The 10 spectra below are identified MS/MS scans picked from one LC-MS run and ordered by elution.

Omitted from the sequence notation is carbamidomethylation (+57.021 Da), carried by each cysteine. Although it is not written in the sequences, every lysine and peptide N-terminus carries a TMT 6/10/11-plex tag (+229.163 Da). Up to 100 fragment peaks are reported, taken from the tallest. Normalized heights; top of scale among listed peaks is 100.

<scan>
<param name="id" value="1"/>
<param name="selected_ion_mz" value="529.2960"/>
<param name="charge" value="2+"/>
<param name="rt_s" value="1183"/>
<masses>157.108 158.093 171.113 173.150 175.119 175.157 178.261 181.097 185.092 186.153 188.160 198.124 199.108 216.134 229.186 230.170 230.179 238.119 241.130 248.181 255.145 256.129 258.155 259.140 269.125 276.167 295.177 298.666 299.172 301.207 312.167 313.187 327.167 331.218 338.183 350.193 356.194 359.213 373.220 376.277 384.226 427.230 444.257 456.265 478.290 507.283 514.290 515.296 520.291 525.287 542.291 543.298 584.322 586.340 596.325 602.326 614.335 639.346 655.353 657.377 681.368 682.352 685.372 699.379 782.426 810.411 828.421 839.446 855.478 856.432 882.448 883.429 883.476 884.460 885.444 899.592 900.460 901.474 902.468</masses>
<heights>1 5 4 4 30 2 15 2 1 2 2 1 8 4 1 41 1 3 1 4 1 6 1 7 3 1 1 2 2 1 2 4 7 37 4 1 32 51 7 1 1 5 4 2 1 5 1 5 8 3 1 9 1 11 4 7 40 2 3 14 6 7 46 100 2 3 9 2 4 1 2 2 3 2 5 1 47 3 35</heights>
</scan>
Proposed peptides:
- EPSAAPTR	99%
Mass error: +0.7 ppm | Stretches of unproven order: none
Fragment matches:
157.108	y_1-H2O
158.093	y_1-NH3
171.113	internal-PT-CO
175.119	y_1
181.097	internal-PT-H2O
185.092	internal-PS
199.108	internal-PT
230.170	tag ion
238.119	internal-PSA-H2O
256.129	internal-PSA
258.155	y_2-H2O
259.140	y_2-NH3
276.167	y_2
327.167	internal-PSAA
331.218	a_1
350.193	y_7^2
356.194	y_3-NH3
359.213	b_1
373.220	y_3
427.230	y_4-NH3
444.257	y_4
456.265	b_2
515.296	y_5
520.291	precursor-H2O^2
525.287	b_3-H2O
543.298	b_3
586.340	a_4
596.325	b_4-H2O
602.326	y_6
614.335	b_4
657.377	a_5
681.368	y_7-H2O
682.352	y_7-NH3
685.372	b_5
699.379	y_7
782.426	b_6
855.478	a_7
883.476	b_7

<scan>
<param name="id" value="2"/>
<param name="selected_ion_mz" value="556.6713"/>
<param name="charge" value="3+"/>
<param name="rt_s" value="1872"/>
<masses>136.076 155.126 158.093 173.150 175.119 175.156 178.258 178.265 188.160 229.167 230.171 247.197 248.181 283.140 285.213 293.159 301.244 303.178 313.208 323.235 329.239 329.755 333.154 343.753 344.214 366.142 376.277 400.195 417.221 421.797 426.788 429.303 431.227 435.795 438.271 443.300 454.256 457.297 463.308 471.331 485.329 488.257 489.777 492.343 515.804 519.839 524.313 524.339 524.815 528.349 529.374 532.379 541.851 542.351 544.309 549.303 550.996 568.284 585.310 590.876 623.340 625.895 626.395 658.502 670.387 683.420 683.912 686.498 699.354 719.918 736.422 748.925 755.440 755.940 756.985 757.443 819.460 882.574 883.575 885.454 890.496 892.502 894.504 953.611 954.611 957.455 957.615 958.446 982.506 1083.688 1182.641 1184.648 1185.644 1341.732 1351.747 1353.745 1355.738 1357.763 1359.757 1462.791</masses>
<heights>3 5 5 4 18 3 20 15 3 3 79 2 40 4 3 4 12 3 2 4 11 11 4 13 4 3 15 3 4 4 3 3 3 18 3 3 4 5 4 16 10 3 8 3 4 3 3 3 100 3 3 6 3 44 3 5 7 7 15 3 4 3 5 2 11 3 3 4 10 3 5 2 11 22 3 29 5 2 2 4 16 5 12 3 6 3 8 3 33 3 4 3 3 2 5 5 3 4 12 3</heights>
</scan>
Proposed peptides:
- VKPSVNPANQR	99%
Mass error: +2.2 ppm | Stretches of unproven order: none
Fragment matches:
158.093	y_1-NH3
175.119	y_1
230.171	tag ion
283.140	internal-NPA
293.159	y_5^2
301.244	a_1
303.178	y_2
329.239	b_1
343.753	b_2^2
400.195	y_3-NH3
417.221	y_3
426.788	b_4-H2O^2
435.795	b_4^2
485.329	b_5^2
488.257	y_4
542.351	b_6^2
550.996	precursor-NH3^3
568.284	y_5-NH3
585.310	y_5
590.876	b_7^2
626.395	b_8^2
658.502	a_2
670.387	y_10^2
683.420	b_9^2
686.498	b_2
699.354	y_6
885.454	y_8
982.506	y_9
1083.688	b_6

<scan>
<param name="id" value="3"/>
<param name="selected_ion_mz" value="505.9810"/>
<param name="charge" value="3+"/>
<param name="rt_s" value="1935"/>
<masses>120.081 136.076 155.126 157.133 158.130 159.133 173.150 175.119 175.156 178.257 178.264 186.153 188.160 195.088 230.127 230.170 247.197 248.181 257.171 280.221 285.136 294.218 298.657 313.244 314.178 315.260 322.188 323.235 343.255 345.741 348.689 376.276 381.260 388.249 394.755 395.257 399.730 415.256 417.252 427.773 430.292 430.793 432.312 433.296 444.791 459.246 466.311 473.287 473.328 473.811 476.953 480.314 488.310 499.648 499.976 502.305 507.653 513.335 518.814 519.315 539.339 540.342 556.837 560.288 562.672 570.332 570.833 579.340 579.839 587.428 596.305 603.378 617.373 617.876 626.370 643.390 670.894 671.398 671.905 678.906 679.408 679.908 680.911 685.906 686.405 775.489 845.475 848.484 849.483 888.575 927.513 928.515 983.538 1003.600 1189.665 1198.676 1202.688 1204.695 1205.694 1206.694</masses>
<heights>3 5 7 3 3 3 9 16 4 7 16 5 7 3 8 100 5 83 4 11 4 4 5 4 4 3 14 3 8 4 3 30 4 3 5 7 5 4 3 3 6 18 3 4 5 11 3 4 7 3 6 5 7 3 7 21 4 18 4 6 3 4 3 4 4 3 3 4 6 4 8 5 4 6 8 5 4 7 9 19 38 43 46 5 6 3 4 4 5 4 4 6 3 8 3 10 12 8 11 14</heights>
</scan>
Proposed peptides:
- KMGIDHK	90%
Mass error: +0.0 ppm | Source protein: RNA-splicing ligase RtcB homolog (Rtcb, A0A061IPK2) | Stretches of unproven order: M2-G3
Fragment matches:
230.170	tag ion
257.171	y_2^2
294.218	b_1^2
376.276	y_1
388.249	b_3^2
444.791	b_4^2
499.976	precursor-H2O^3
502.305	b_5^2
513.335	y_2
570.833	b_6^2
587.428	b_1
775.489	b_3
888.575	b_4
1003.600	b_5

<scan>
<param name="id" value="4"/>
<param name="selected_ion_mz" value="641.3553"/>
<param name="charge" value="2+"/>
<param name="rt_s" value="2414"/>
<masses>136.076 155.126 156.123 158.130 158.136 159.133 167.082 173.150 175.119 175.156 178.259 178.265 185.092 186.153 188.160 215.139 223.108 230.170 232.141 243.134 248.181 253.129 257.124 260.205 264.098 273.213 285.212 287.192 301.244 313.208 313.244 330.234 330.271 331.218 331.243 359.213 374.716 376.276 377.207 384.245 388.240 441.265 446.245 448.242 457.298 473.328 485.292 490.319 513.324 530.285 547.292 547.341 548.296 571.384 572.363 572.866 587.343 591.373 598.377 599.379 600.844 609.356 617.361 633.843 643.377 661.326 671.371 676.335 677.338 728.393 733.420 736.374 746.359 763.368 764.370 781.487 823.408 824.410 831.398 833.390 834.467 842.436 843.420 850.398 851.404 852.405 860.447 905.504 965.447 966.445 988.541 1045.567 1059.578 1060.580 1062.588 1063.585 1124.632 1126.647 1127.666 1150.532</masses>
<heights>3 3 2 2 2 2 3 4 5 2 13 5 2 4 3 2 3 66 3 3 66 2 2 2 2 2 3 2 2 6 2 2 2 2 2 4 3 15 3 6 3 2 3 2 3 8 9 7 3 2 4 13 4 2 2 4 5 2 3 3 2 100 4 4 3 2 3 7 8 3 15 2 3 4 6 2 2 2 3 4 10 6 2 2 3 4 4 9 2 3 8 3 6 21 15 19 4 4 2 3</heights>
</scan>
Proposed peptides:
- M[Oxidation]ATWGNK	90%
Mass error: +0.6 ppm | Stretches of unproven order: none
Fragment matches:
230.170	tag ion
376.276	y_1
377.207	b_1
384.245	b_2-CH4SO
448.242	b_2
485.292	b_3-CH4SO
490.319	y_2
547.341	y_3
609.356	precursor-CH4SO^2
671.371	b_4-CH4SO
728.393	b_5-CH4SO
733.420	y_4
834.467	y_5
842.436	b_6-CH4SO
905.504	y_6

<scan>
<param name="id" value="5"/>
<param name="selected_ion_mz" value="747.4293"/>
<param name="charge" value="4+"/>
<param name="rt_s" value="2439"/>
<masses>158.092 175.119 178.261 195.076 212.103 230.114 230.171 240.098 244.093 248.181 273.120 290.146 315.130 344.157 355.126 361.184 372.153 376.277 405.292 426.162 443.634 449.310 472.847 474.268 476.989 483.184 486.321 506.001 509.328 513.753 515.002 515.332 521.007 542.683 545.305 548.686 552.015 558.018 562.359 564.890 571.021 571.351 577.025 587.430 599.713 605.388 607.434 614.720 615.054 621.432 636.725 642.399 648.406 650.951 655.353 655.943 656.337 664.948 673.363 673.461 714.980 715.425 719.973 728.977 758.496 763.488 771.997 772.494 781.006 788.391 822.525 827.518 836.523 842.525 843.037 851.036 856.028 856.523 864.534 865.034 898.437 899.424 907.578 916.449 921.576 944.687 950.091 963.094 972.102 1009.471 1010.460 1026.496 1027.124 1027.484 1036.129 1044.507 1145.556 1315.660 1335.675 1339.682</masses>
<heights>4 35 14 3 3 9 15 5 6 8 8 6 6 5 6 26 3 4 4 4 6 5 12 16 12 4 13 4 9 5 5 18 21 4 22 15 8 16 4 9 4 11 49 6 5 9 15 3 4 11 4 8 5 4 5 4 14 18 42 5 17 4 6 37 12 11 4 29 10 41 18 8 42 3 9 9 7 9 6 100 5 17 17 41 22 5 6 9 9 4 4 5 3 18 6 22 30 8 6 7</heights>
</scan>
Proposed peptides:
- KKPSISQSQGLTQQDQAIADR	99%
Mass error: +2.2 ppm | Source protein: Abscission/NoCut checkpoint regulator (Zfyve19, G3HYR7) | Stretches of unproven order: P3-S4
Fragment matches:
158.092	y_1-NH3
175.119	y_1
212.103	internal-TQ-H2O
230.114	internal-TQ
230.171	tag ion
244.093	internal-QD
273.120	y_2-NH3
290.146	y_2
315.130	internal-DQA
344.157	y_3-NH3
361.184	y_3
372.153	internal-QQD
443.634	b_6^3
472.847	b_2^2
474.268	y_4
486.321	b_7^3
513.753	y_9-H2O^2
515.332	b_8^3
545.305	y_5
558.018	b_9^3
564.890	b_4^2
577.025	b_10^3
587.430	b_1
614.720	b_11^3
615.054	b_11^3 isotope
621.432	b_5^2
648.406	b_12^3
655.353	y_6-H2O
655.943	b_6-H2O^2
656.337	y_6-NH3
664.948	b_6^2
673.363	y_6
719.973	b_7-H2O^2
728.977	b_7^2
763.488	b_8-H2O^2
772.494	b_8^2
788.391	y_7
827.518	b_9-H2O^2
836.523	b_9^2
856.028	b_10-H2O^2
856.523	b_10-NH3^2
865.034	b_10^2
898.437	y_8-H2O
899.424	y_8-NH3
916.449	y_8
921.576	b_11^2
944.687	b_2
963.094	b_12-H2O^2
972.102	b_12^2
1026.496	y_9-H2O
1027.124	b_13-H2O^2
1027.484	y_9-NH3
1036.129	b_13^2
1044.507	y_9
1145.556	y_10
1315.660	y_12

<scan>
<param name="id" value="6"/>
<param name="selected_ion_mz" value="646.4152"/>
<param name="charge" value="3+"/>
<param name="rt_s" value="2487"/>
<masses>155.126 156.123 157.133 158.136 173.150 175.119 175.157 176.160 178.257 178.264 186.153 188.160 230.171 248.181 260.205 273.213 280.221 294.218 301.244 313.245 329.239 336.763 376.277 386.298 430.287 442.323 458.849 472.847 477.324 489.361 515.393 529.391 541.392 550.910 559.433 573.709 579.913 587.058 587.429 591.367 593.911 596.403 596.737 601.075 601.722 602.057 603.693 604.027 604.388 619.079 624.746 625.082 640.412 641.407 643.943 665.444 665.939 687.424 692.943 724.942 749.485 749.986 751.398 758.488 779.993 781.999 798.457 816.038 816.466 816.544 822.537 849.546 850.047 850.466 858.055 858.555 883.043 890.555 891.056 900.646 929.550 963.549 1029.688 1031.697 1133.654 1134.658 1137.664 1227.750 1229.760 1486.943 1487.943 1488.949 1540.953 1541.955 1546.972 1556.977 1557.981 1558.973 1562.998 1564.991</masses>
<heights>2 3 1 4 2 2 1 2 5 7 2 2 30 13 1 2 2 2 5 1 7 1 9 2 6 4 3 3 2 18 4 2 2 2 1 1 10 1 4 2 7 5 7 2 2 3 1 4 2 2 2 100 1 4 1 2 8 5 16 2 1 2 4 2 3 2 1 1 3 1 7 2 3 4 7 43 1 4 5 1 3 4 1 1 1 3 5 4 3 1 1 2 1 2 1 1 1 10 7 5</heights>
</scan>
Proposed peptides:
- KKLEM[Oxidation]DLK	90%
Mass error: +1.8 ppm | Stretches of unproven order: none
Fragment matches:
230.171	tag ion
294.218	b_1^2
376.277	y_1
472.847	b_2^2
489.361	y_2
529.391	b_3^2
559.433	a_1
587.429	b_1
593.911	b_4^2
604.388	y_3
625.082	precursor-CH4SO^3
640.412	precursor-H2O^3
687.424	y_4-CH4SO
724.942	b_6^2
816.466	y_5-CH4SO
929.550	y_6-CH4SO

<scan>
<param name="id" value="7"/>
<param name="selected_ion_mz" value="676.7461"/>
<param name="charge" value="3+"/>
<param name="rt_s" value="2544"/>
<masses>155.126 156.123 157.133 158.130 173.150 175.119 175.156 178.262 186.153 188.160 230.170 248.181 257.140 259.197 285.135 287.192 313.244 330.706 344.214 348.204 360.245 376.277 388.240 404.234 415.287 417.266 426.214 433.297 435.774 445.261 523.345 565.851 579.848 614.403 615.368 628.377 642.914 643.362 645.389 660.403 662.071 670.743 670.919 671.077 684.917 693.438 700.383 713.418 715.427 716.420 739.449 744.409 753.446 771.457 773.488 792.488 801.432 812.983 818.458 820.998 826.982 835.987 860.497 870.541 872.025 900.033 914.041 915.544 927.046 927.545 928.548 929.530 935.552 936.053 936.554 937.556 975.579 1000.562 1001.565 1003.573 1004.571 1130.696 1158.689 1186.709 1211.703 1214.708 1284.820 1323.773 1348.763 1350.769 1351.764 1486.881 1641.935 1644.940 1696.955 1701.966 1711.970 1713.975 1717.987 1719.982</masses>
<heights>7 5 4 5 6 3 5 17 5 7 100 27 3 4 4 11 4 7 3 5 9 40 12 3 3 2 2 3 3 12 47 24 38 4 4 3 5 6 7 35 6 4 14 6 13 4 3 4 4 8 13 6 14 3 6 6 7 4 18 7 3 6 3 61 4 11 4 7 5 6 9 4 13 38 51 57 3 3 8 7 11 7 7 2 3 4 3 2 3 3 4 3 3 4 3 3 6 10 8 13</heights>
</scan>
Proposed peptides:
- GTGPTTGKPLHFK	99%
Mass error: +1.4 ppm | Stretches of unproven order: P4-T5
Fragment matches:
230.170	tag ion
259.197	a_1
287.192	b_1
330.706	y_3^2
348.204	internal-PLH
360.245	a_2
376.277	y_1
388.240	b_2
417.266	a_3
435.774	y_5^2
445.261	b_3
523.345	y_2
579.848	b_8^2
614.403	y_6^2
615.368	a_5
628.377	b_9^2
642.914	y_7^2
643.362	b_5
660.403	y_3
670.743	precursor-H2O^3
671.077	precursor-NH3^3
684.917	b_10^2
693.438	y_8^2
744.409	b_6
753.446	b_11^2
773.488	y_4
792.488	y_10^2
801.432	b_7
820.998	y_11^2
826.982	b_12^2
870.541	y_5
1130.696	a_8
1158.689	b_8
1284.820	y_7

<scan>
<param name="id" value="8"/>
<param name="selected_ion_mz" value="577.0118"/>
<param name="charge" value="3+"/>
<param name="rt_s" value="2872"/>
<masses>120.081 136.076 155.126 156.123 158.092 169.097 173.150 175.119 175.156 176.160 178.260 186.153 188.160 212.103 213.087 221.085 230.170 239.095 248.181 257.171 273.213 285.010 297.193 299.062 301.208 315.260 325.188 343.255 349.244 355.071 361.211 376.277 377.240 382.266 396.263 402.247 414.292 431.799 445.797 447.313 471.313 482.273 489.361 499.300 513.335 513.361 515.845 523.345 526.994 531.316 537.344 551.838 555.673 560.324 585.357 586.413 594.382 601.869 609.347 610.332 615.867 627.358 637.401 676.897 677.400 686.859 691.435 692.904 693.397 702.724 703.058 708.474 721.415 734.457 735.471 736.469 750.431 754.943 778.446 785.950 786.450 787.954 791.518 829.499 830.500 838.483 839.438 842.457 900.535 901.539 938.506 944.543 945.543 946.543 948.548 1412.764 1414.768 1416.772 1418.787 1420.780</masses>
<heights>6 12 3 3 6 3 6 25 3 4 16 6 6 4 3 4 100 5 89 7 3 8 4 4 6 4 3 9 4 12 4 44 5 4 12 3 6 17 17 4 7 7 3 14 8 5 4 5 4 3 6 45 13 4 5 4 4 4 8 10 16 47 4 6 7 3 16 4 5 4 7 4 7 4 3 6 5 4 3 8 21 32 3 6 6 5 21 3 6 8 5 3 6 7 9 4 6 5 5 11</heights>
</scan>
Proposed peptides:
- FGKVPDQPGGLR	99%
Mass error: +2.7 ppm | Source protein: Prolactin regulatory element-binding protein (Preb, G3GXS8) | Stretches of unproven order: G2-K3, P5-D6
Fragment matches:
120.081	imm F
158.092	y_1-NH3
175.119	y_1
212.103	internal-PGG
230.170	tag ion
325.188	internal-PGGL
349.244	a_1
377.240	b_1
396.263	b_3^2
402.247	y_4
445.797	b_4^2
482.273	y_5-NH3
499.300	y_5
551.838	b_6^2
610.332	y_6-NH3
615.867	b_7^2
627.358	y_6
676.897	y_11^2
677.400	y_11^2 isotope
692.904	b_9^2
721.415	b_10^2
791.518	b_3
839.438	y_8
938.506	y_9

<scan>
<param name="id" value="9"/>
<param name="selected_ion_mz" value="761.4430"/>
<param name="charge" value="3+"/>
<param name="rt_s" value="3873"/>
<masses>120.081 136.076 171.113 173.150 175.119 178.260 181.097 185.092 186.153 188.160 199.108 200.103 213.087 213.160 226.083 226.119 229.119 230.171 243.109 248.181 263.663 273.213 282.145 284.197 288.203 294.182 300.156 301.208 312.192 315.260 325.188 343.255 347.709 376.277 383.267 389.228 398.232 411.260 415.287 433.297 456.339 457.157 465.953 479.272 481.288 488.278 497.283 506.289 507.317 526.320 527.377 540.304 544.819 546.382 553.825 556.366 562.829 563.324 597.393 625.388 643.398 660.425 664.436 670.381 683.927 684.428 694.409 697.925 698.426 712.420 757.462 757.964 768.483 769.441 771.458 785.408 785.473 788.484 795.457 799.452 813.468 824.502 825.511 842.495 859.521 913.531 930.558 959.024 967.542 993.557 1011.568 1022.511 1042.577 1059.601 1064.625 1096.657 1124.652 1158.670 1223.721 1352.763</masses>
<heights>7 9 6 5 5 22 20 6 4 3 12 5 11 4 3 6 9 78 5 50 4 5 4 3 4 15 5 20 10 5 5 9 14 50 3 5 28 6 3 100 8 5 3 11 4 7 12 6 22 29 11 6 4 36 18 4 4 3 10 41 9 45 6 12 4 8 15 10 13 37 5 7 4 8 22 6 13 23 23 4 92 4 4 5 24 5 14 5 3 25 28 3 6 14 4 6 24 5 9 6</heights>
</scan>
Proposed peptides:
- APQVSTPTLVEAAQNLGK	99%
Mass error: +1.1 ppm | Stretches of unproven order: P2-Q3, P7-T8
Fragment matches:
171.113	internal-LG
181.097	internal-TP-H2O
199.108	internal-TP
200.103	internal-AQ
213.160	internal-LV
226.119	internal-PQ
229.119	internal-VE
230.171	tag ion
243.109	internal-QN
273.213	a_1
282.145	internal-TPT-H2O
294.182	internal-PTL-H2O
300.156	internal-TPT
301.208	b_1
312.192	internal-PTL
325.188	internal-PQV
376.277	y_1
411.260	internal-PTLV
415.287	y_2-H2O
433.297	y_2
526.320	b_3
540.304	internal-PTLVE
546.382	y_3
597.393	a_4
625.388	b_4
643.398	y_4-NH3
660.425	y_4
684.428	a_5
694.409	b_5-H2O
712.420	b_5
771.458	y_5-NH3
785.473	a_6
788.484	y_5
795.457	b_6-H2O
813.468	b_6
842.495	y_6-NH3
859.521	y_6
913.531	y_7-NH3
930.558	y_7
993.557	b_8-H2O
1011.568	b_8
1042.577	y_8-NH3
1059.601	y_8
1096.657	a_9
1124.652	b_9
1158.670	y_9
1223.721	b_10
1352.763	b_11

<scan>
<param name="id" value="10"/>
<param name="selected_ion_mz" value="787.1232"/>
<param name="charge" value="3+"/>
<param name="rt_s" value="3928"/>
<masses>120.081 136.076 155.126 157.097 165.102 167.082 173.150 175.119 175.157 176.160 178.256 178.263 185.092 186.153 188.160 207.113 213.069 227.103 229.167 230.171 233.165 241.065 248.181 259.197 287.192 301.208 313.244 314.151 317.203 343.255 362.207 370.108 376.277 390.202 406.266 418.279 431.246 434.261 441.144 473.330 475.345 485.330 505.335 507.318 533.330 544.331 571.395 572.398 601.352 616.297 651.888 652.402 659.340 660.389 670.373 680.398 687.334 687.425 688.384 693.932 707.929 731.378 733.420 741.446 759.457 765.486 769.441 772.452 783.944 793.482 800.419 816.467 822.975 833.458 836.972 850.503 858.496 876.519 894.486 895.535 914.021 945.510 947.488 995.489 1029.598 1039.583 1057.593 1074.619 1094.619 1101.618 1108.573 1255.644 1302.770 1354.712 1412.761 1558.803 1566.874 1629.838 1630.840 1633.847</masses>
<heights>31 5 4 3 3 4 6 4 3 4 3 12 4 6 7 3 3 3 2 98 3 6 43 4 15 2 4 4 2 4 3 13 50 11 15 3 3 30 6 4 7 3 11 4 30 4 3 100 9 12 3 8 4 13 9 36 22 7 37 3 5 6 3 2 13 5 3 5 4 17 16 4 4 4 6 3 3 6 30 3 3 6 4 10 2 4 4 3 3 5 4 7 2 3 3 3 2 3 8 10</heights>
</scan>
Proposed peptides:
- GFVFITYKEEDPVK	99%
Mass error: +1.4 ppm | Stretches of unproven order: none
Fragment matches:
120.081	imm F
136.076	imm Y
230.171	tag ion
259.197	a_1
287.192	b_1
362.207	internal-FIT
376.277	y_1
406.266	a_2
434.261	b_2
475.345	y_2
505.335	a_3
533.330	b_3
572.398	y_3
651.888	y_7^2
652.402	a_4
680.398	b_4
687.425	y_4
707.929	b_8^2
731.378	internal-KEED
733.420	y_8^2
765.486	a_5
772.452	b_9^2
783.944	y_9^2
793.482	b_5
816.467	y_5
836.972	b_10^2
876.519	b_6-H2O
894.486	b_11^2
914.021	y_11^2
945.510	y_6
1029.598	a_7
1039.583	b_7-H2O
1057.593	b_7
1302.770	y_7
1566.874	y_9

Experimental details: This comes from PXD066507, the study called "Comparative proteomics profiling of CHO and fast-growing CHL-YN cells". Species: Cricetulus griseus. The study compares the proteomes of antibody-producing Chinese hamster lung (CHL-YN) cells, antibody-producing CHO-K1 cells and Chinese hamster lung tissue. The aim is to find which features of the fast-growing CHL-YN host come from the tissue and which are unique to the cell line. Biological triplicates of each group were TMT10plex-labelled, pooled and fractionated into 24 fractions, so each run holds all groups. The sample: tmt channels: CHO-K1-IgG cells, CHL-YN-IgG cells, lung tissue (triplicates); fraction: 24. Protein digestion was performed with trypsin. Recorded with HCD fragmentation (instrument: Orbitrap Fusion Lumos).